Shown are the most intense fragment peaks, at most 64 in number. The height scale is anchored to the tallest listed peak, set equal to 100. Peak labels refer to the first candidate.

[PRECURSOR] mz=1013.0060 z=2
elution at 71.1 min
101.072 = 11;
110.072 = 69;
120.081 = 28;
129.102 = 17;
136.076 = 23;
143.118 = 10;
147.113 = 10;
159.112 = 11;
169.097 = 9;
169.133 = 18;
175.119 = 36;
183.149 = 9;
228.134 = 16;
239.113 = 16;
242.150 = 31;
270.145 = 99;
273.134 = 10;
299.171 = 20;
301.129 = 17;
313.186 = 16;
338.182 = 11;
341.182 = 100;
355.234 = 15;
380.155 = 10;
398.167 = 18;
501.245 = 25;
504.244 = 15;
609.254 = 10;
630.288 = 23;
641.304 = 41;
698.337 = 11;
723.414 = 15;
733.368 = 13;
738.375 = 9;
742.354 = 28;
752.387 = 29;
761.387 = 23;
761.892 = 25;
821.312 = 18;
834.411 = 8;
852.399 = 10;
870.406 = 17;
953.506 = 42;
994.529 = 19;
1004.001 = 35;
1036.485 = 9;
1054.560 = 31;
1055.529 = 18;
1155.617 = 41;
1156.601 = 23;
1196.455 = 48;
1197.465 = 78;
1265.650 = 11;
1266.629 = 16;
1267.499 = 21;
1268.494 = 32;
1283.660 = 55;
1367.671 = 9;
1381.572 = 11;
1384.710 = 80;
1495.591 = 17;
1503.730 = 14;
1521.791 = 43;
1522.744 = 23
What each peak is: 175.12: y1, 338.18: y2, 501.25: y3, 630.29: y4, 953.51: y7, 1054.56: y8, 1155.62: y9, 1283.66: y10, 1384.71: y11, 761.39: y12 2+, 270.15: b2, 341.18: b3, 504.24: b4, 641.30: b5, 742.35: b6, 870.41: b7, 1265.65: y10-H2O, 1266.63: y10-NH3, 1367.67: y11-NH3, 752.39: y12-H2O 2+, 834.41: y13-NH3 2+, 852.40: b7-H2O, 242.15: a2, 313.19: a3, 1004.00: precursor-H2O 2+, 239.11: internal HT, 273.13: internal YH-CO, 301.13: internal YH, 101.07: imm Q, 110.07: imm H, 136.08: imm Y, 761.89: y12 2+ iso1
Assignment: (fo)-LQAYHTQTTPLIEYYR
How sure: good, 90%
Competing matches: -
Chemical formula: C93H137N23O28 | Theoretical neutral mass: 2024.0003 Da | Share of listed intensity explained: 62% | Measured neutral mass: 2023.997 Da

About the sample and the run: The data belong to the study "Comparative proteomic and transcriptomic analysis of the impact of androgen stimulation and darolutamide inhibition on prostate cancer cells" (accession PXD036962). The analysed material came from Homo sapiens. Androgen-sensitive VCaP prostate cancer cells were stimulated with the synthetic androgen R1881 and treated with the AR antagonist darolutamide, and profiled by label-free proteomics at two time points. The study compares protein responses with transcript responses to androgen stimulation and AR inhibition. Recorded for this sample: strain: VCaP; material: prostate cancer cell line. Digestion: trypsin. Instrument: Q Exactive Plus, HCD.